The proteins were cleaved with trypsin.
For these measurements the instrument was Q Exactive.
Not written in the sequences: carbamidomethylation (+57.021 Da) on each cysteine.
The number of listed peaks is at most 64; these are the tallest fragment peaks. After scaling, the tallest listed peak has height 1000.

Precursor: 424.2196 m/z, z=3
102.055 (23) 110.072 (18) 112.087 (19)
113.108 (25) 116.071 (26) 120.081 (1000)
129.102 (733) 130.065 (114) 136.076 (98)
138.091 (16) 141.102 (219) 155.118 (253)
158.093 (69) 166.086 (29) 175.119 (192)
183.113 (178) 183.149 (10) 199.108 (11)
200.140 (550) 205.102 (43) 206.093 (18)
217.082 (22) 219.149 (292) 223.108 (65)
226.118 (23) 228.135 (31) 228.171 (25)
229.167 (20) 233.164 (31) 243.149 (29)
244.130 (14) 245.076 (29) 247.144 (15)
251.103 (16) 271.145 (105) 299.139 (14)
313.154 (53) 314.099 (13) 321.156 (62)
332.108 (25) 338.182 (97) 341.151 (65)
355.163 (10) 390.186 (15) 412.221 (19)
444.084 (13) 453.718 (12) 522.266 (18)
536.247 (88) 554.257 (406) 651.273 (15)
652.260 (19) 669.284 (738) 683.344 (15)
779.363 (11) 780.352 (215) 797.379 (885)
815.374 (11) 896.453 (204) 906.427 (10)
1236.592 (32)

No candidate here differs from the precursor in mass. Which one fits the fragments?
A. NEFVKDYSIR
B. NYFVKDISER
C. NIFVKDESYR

Candidate C, NIFVKDESYR. Matched b and y ions: 1 for A, 1 for B and 8 for C.

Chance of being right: 0.99
Fragment ions: 175.119 -> y1+ | 338.182 -> y2+ | 554.257 -> y4+ | 669.284 -> y5+ | 797.379 -> y6+ | 896.453 -> y7+ | 522.266 -> y8++ | 228.135 -> b2+ | 158.093 -> y1-NH3+ | 321.156 -> y2-NH3+ | 536.247 -> y4-H2O+ | 651.273 -> y5-H2O+ | 652.260 -> y5-NH3+ | 779.363 -> y6-H2O+ | 780.352 -> y6-NH3+ | 390.186 -> y6-H2O++ | 200.140 -> a2+ | 217.082 -> internal ES | 219.149 -> internal FV-CO | 223.108 -> internal SY-CO | 228.171 -> internal VK | 244.130 -> internal KD | 245.076 -> internal DE | 247.144 -> internal FV | 251.103 -> internal SY | 314.099 -> internal DES-H2O | 332.108 -> internal DES | 102.055 -> imm(E) | 112.087 -> imm(R-NH3) | 120.081 -> imm(F) | 136.076 -> imm(Y)